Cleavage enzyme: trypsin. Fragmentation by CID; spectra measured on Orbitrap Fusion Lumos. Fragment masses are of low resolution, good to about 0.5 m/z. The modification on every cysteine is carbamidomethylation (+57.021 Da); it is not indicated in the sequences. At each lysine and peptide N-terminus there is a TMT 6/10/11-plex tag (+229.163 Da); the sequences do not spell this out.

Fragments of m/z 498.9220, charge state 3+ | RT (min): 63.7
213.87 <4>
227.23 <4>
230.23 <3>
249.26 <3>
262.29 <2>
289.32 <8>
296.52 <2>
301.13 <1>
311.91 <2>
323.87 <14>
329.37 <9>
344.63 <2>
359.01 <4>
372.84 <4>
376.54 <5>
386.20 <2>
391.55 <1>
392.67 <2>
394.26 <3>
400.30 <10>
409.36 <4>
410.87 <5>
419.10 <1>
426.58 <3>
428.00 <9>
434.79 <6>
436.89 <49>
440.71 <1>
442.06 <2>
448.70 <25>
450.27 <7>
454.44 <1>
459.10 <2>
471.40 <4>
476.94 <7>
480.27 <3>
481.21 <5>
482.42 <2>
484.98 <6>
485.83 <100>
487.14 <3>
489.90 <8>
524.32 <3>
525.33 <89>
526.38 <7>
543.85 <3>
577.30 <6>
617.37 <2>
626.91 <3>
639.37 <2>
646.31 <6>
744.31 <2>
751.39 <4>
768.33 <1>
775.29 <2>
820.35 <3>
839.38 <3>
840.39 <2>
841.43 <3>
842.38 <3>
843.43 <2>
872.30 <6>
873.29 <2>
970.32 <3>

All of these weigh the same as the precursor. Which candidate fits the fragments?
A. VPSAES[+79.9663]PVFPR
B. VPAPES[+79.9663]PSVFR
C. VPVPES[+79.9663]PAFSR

Selected: C, VPVPES[+79.9663]PAFSR. Matched b and y ions by option: 4 for A, 3 for B and 15 for C.

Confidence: almost certain
What each peak is:
- y3, 409.36
- y4, 480.27
- y5, 577.30
- y5^2, 289.32
- y6, 744.31
- y6^2, 372.84
- y8, 970.32
- y8^2, 485.83
- b1, 329.37
- b3, 525.33
- b5, 751.39
- b8^2, 543.85
- b9^2, 617.37
- y6-H3PO4, 646.31
- y6-H3PO4^2, 323.87
- b6-H3PO4^2, 410.87
- y8-H3PO4^2 or y7^2, 436.89
- b3 iso1, 526.38